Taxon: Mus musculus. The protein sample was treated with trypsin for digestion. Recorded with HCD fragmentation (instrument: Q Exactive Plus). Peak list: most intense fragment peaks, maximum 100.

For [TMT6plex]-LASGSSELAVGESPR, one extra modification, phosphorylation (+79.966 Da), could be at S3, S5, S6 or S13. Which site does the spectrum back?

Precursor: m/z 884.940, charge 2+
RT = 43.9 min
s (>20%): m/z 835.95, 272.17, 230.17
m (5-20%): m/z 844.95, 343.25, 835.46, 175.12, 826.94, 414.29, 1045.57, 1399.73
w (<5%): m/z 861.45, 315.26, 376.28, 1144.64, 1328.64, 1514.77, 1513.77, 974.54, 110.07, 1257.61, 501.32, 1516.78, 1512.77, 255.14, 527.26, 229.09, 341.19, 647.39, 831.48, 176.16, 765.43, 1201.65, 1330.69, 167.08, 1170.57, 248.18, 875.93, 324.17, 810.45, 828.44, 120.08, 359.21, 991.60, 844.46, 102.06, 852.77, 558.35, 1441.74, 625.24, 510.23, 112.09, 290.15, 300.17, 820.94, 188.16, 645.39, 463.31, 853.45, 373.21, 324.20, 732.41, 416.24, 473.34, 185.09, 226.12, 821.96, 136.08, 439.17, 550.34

Site = S13; peptide = [TMT6plex]-LASGSSELAVGES[Phospho]PR. For b7 at 861.45, b9 at 1045.57 and b10 at 1144.64, S13 gives a match and placement on S6 gives none. Checked against b7 at 861.45, b9 at 1045.57 and b10 at 1144.64: S13 fits, no fit for S5. S13 accounts for b7 at 861.45, b9 at 1045.57 and b10 at 1144.64, which S3 cannot do.

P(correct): 99%
Peak labels:
mz,ion
102.06,imm. E
112.09,imm. R-NH3
175.12,y1
230.17,tag ion
255.14,y2-NH3
272.17,y2
315.26,a1
341.19,y3-H3PO4
343.25,b1
414.29,b2
439.17,y3
501.32,b3
510.23,y9-H2O++
527.26,y5-H3PO4
558.35,b4
625.24,y5
732.41,b6
810.45,y8-H3PO4
835.95,precursor-H3PO4++
861.45,b7
875.93,precursor-H2O++
974.54,b8
1045.57,b9
1144.64,b10
1170.57,y12-H3PO4
1201.65,b11
1257.61,y13-H3PO4
1328.64,y14-H3PO4
1399.73,b13-H3PO4